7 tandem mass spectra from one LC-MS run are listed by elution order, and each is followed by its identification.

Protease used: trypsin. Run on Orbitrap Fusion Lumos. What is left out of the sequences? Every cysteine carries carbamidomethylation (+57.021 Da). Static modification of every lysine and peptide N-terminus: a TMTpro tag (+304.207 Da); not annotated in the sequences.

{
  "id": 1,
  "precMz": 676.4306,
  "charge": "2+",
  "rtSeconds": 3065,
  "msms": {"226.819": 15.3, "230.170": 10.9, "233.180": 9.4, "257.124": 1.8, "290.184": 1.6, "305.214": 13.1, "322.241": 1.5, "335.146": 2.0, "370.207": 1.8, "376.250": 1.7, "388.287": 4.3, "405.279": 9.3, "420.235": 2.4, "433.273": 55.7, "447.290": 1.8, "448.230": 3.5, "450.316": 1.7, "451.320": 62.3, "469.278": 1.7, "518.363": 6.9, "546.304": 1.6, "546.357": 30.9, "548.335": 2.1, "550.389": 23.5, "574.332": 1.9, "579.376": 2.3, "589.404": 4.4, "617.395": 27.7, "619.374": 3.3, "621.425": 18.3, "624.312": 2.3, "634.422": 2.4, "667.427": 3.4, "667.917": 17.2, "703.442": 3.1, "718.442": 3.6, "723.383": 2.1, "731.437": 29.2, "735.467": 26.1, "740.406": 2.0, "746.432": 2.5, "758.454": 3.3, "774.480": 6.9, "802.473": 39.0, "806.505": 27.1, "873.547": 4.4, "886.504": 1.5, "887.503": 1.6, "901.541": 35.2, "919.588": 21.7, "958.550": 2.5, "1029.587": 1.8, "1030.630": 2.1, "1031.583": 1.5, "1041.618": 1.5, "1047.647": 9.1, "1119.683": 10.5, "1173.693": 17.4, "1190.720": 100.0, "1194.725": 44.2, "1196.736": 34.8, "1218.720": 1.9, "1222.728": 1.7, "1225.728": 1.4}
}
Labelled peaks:
451.320 → y1 +K
550.389 → y2 +V
621.425 → y3 +A
735.467 → y4 +N
806.505 → y5 +A
919.588 → y6 +L
433.273 → b1 +Q
546.357 → b2 +L
617.395 → b3 +A
731.437 → b4 +N
802.473 → b5 +A
901.541 → b6 +V
718.442 → y4-NH3
405.279 → a1
518.363 → a2
589.404 → a3
703.442 → a4
774.480 → a5
873.547 → a6
667.427 → prec-H2O²⁺
667.917 → prec-NH3²⁺
257.124 → ANA internal
370.207 → LANA internal
305.214 → intact tag
Top candidate: QLANAVK - firm
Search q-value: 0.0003

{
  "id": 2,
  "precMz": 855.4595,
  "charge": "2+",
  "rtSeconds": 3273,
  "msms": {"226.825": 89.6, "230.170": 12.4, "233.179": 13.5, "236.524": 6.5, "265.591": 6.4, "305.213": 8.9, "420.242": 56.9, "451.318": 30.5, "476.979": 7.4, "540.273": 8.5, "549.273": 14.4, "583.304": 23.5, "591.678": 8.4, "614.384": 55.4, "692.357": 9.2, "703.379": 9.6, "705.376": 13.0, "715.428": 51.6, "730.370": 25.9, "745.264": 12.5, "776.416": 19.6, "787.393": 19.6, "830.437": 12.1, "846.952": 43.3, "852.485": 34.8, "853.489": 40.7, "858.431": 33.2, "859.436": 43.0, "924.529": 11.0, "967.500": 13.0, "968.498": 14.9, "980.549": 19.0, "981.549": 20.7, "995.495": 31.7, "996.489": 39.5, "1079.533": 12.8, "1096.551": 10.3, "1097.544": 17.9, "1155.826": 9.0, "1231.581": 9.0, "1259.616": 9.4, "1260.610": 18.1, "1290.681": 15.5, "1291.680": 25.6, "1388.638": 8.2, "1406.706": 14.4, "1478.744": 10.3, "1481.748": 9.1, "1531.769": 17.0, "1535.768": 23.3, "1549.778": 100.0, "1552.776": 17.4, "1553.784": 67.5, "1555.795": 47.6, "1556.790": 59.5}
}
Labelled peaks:
451.318 → y1 +K
614.384 → y2 +Y
715.428 → y3 +T
852.485 → y4 +H
980.549 → y6 +GA
1290.681 → y8 +YF
420.242 → b1 +D
583.304 → b2 +Y
730.370 → b3 +F
787.393 → b4 +G
858.431 → b5 +A
995.495 → b6 +H
1096.551 → b7 +T
1259.616 → b8 +Y
830.437 → a5
967.500 → a6
846.952 → prec-NH3²⁺
305.213 → intact tag
968.498 → a6+i
981.549 → y6+i
Top candidate: DYFGAHTYK - firm
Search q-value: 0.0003

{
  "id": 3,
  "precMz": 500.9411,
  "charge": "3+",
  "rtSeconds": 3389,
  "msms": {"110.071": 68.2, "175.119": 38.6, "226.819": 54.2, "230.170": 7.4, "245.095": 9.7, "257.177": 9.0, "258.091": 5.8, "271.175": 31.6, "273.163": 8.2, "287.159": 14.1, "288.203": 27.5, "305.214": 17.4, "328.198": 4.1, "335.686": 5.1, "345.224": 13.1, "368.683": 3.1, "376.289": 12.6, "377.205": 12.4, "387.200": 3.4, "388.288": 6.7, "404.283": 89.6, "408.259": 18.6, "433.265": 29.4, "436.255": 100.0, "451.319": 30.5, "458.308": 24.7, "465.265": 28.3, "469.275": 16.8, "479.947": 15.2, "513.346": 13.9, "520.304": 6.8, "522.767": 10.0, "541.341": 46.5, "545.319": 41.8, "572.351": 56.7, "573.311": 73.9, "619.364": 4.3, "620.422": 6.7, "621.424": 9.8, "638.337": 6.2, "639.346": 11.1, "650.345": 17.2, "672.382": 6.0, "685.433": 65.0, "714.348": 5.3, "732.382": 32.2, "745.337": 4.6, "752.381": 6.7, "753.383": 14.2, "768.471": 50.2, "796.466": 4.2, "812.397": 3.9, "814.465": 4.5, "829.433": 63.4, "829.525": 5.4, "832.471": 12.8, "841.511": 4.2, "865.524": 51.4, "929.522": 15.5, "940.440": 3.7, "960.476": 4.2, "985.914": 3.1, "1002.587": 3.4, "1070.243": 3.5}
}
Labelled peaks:
175.119 → y1 +R
288.203 → y2 +L
458.308 → y4 +GI
572.351 → y5 +N
732.382 → y6 +C
829.433 → y7 +P
960.476 → y8 +M
404.283 → b1 +V
541.341 → b2 +H
271.175 → b2²⁺
672.382 → b3 +M
376.289 → a1
513.346 → a2
110.071 → immonium H
305.214 → intact tag
Top candidate: VHMPCNGILR - good
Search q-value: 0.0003

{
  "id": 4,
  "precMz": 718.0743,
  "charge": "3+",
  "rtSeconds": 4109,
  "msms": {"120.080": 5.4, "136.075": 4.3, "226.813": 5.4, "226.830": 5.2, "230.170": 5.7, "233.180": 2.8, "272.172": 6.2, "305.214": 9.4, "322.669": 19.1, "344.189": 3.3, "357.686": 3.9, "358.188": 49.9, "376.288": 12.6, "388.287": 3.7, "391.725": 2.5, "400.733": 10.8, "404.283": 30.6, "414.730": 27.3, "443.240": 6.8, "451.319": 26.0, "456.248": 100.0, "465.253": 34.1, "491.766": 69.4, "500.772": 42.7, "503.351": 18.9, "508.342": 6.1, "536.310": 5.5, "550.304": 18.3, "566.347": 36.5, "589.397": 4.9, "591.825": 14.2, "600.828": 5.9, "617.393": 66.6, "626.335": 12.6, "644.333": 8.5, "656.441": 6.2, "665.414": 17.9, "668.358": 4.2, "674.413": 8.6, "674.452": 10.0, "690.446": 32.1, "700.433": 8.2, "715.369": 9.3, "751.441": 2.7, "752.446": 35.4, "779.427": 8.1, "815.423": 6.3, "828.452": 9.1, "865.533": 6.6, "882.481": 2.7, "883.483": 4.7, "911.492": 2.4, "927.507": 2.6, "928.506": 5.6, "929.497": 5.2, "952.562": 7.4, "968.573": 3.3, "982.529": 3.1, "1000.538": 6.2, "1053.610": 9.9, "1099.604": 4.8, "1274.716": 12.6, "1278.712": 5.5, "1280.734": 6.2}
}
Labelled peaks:
451.319 → y1 +K
566.347 → y2 +D
665.414 → y3 +V
752.446 → y4 +S
865.533 → y5 +L
952.562 → y6 +S
1053.610 → y7 +T
644.333 → b3 +SHD
322.669 → b3²⁺
715.369 → b4 +A
358.188 → b4²⁺
828.452 → b5 +L
414.730 → b5²⁺
929.497 → b6 +T
465.253 → b6²⁺
1000.538 → b7 +A
500.772 → b7²⁺
1099.604 → b8 +V
550.304 → b8²⁺
600.828 → b9²⁺ +T
911.492 → b6-H2O
456.248 → b6-H2O²⁺
982.529 → b7-H2O
491.766 → b7-H2O²⁺
591.825 → b9-H2O²⁺
305.214 → intact tag
Top candidate: SHDALTAVTSLSVDK - firm
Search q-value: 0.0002
Likely also present: YAEFIGK/2 at m/z 718.42, with y2 508.342, b3 668.358, b4 815.423, b5 928.506, y6 968.573

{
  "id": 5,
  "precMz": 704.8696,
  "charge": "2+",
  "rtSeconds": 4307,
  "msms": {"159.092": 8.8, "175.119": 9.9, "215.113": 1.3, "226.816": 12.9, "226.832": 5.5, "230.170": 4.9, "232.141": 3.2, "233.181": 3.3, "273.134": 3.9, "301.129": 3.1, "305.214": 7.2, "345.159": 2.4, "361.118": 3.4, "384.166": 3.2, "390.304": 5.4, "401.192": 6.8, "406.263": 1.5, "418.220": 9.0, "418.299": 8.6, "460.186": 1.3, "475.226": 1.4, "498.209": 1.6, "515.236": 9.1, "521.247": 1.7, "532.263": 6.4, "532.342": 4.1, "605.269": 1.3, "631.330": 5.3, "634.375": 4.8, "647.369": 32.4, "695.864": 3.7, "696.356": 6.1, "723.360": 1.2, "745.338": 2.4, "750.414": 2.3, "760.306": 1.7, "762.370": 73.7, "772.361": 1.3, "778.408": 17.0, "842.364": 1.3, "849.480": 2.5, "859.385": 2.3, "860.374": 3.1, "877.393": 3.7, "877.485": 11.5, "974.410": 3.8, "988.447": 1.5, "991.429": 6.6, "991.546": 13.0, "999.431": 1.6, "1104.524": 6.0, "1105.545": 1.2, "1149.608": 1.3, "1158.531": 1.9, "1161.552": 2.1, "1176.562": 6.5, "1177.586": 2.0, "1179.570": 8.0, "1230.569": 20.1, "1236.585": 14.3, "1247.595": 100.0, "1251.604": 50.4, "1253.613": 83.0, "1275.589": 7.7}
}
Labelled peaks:
175.119 → y1 +R
232.141 → y2 +G
418.220 → y3 +W
532.263 → y4 +N
631.330 → y5 +V
762.370 → y6 +M
877.393 → y7 +D
418.299 → b1 +L
532.342 → b2 +N
647.369 → b3 +D
778.408 → b4 +M
877.485 → b5 +V
215.113 → y2-NH3
401.192 → y3-NH3
515.236 → y4-NH3
745.338 → y6-NH3
859.385 → y7-H2O
860.374 → y7-NH3
974.410 → y8-NH3
390.304 → a1
750.414 → a4
849.480 → a5
695.864 → prec-H2O²⁺
696.356 → prec-NH3²⁺
345.159 → MVN internal
361.118 → NDM internal
460.186 → NDMV internal
159.092 → immonium W
305.214 → intact tag
Top candidate: LNDMVNWGR - firm
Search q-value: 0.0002

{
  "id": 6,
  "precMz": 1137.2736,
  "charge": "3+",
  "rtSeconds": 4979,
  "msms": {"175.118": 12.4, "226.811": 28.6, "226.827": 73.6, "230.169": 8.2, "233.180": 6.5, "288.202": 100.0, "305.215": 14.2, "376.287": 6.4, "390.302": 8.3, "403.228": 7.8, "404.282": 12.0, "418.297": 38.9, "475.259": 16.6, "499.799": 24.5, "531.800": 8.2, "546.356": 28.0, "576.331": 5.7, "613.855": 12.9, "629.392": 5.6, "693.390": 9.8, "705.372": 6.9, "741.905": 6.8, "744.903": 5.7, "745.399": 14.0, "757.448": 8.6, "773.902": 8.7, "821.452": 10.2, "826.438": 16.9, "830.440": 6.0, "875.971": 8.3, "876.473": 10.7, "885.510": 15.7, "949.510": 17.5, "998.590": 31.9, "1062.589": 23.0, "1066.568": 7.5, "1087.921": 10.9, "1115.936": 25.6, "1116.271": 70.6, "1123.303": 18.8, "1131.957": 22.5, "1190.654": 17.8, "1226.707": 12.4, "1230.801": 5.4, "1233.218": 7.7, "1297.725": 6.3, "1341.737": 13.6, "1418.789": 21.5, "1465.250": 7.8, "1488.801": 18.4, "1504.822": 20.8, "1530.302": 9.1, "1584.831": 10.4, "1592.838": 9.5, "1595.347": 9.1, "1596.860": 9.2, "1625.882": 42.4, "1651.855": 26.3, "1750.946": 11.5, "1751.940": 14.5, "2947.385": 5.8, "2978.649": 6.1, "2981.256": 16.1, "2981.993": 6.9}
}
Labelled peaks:
175.118 → y1 +R
288.202 → y2 +I
403.228 → y3 +D
998.590 → y5 +KY
499.799 → y5²⁺
1226.707 → y7 +LD
613.855 → y7²⁺
1341.737 → y8 +D
1488.801 → y9 +F
744.903 → y9²⁺
1651.855 → y10 +Y
826.438 → y10²⁺
1750.946 → y11 +V
875.971 → y11²⁺
418.297 → b1 +L
546.356 → b2 +Q
693.390 → b3 +M[+15.9949]
821.452 → b4 +Q
949.510 → b5 +Q
1062.589 → b6 +L
1190.654 → b7 +Q
629.392 → b3-CH4SO
757.448 → b4-CH4SO
885.510 → b5-CH4SO
390.302 → a1
1115.936 → prec-CH4SO³⁺
305.215 → intact tag
876.473 → y11²⁺+i
1116.271 → prec-CH4SO³⁺+i
1751.940 → y11+i
Top candidate: LQM[+15.9949]QQLQQNNIVYFDLDKYDIR - firm
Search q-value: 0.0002

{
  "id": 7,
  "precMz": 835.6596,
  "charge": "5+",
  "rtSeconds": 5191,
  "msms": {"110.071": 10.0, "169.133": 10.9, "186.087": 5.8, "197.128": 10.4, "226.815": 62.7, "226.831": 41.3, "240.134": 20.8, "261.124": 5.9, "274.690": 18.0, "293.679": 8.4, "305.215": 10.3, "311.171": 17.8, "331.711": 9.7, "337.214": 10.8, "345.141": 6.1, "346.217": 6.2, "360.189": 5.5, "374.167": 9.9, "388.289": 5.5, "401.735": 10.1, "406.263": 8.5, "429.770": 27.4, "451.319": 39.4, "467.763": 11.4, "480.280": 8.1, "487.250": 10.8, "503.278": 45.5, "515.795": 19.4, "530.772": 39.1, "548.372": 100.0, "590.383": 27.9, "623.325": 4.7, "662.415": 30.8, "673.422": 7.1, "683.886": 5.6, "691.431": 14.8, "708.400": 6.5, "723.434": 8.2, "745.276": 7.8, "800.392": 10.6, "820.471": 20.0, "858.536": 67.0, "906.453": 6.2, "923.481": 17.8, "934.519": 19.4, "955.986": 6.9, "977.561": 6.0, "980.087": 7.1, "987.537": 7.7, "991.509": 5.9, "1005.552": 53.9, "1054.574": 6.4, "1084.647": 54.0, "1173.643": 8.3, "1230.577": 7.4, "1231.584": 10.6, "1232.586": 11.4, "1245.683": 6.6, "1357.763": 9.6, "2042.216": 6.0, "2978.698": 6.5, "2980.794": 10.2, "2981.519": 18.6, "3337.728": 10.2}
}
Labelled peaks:
451.319 → y1 +K
548.372 → y2 +P
274.690 → y2²⁺
662.415 → y3 +N
331.711 → y3²⁺
858.536 → y5 +PV
429.770 → y5²⁺
406.263 → b1 +T
590.383 → b3 +IA
691.431 → b4 +T
820.471 → b5 +E
934.519 → b6 +N
1005.552 → b7 +A
1173.643 → b9 +PA
1357.763 → b11 +AI
673.422 → b4-H2O
987.537 → b7-H2O
977.561 → a7
169.133 → PV-CO internal
186.087 → NA internal
197.128 → PV internal
240.134 → APA internal
261.124 → PY internal
311.171 → PVN internal
345.141 → TEN internal
360.189 → PYV internal
374.167 → TSGQ internal
305.215 → intact tag
Top candidate: TIATENAPAAIGPYVQGVDLGNM[+15.9949]IITSGQIPVNPK - good
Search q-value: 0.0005